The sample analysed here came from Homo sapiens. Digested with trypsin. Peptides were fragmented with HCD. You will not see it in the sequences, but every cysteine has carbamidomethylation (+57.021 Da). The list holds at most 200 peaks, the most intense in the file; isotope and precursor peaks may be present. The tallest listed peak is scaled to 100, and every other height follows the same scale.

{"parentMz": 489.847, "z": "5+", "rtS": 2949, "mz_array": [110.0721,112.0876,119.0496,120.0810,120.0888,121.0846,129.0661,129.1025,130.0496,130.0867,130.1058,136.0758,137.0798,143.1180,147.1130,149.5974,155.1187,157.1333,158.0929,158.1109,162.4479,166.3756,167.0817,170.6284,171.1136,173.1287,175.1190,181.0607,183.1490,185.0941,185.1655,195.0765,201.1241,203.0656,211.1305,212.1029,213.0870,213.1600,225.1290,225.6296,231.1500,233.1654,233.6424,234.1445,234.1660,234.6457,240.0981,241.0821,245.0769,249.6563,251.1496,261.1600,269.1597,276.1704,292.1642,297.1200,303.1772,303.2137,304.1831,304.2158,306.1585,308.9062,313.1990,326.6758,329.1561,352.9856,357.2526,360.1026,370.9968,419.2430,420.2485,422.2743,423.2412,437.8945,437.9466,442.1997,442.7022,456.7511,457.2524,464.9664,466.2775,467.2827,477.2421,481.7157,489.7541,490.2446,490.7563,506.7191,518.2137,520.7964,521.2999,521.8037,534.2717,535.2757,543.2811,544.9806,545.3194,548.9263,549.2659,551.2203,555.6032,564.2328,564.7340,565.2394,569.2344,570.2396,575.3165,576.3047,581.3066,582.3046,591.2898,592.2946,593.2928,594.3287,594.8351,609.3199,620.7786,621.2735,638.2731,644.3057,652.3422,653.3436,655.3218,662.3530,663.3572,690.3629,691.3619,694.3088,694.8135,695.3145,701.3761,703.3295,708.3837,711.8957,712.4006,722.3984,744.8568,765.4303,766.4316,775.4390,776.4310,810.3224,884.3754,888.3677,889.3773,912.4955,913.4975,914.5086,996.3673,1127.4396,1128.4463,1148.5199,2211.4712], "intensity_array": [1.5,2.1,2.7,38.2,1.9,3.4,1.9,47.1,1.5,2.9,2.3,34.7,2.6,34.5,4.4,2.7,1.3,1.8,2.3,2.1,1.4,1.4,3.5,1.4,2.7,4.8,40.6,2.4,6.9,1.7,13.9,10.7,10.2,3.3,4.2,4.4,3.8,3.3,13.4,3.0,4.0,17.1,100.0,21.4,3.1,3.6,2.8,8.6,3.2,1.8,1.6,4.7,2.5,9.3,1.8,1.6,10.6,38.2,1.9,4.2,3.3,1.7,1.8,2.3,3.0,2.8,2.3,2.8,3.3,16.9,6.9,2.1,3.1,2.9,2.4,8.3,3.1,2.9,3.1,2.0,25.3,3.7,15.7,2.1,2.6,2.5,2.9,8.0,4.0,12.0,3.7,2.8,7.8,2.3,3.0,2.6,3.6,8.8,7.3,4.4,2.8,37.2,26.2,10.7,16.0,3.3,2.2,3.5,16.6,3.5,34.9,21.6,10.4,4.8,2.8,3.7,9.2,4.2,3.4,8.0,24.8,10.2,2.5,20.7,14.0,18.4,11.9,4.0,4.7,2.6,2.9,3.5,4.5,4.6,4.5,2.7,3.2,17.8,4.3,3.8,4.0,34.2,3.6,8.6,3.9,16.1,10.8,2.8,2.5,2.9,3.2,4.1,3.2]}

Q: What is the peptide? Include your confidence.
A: QEGDRLSDEDLFKFLADYKR
Estimated confidence: very strong, 99%

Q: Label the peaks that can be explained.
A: y3++ (233.6424), y1 (175.1190), y2 (303.2137), imm F (120.0810), b10-H2O++ (564.2328), imm Y (136.0758), b10-H2O++ isotope (564.7340), y3 (466.2775), y5 (652.3422), y3++ isotope (234.1445), y6 (765.4303), int. LF-CO (233.1654), y4 (581.3066), y7 (912.4955), b5-NH3 (569.2344), y3-NH3++ (225.1290), y8++ (520.7964), y7 isotope (913.4975), b10-H2O++ 2nd isotope (565.2394), y5 isotope (653.3436), int. LS (201.1241), int. FK (276.1704), b11-H2O++ (620.7786), b2-NH3 (241.0821), b8-H2O++ (442.1997), b9-H2O++ (506.7191), int. LS-CO (173.1287), y9++ (594.3287), int. LF (261.1600), b12-H2O++ isotope (694.8135), y11++ (708.3837), y6 isotope (766.4316), y2 isotope (304.2158), b12-H2O++ (694.3088), y3 isotope (467.2827), y8++ isotope (521.2999), y3++ 2nd isotope (234.6457), b8-NH3 (884.3754), y4 isotope (582.3046), imm F isotope (121.0846), b5-NH3 isotope (570.2396), int. SD (203.0656), int. DE (245.0769), b10-NH3 (1128.4463), b8-H2O++ isotope (442.7022), int. LF-CO isotope (234.1660), int. FKF (423.2412), y7++ isotope (457.2524), int. GDR (329.1561), y3-NH3++ isotope (225.6296), y7++ (456.7511), int. DED (360.1026), b2-H2O (240.0981), y9++ isotope (594.8351), y8++ 2nd isotope (521.8037), y7 2nd isotope (914.5086), imm Y isotope (137.0798), b12-H2O++ 2nd isotope (695.3145), y5++ (326.6758), y1-NH3 (158.0929), imm R-NH3 (112.0876), int. YK (292.1642), b3-H2O (297.1200)

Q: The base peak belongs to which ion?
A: m/z: 233.6424 | Ion: y3++ | Description: the last 3 residues (YKR), charge 2+

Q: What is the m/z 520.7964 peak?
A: The peak at m/z 520.7964 is y8++: the last 8 residues (KFLADYKR), charge 2+.

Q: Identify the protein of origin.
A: Dedicator of cytokinesis protein 8 (DOCK8, Q8NF50), residues 474 to 493.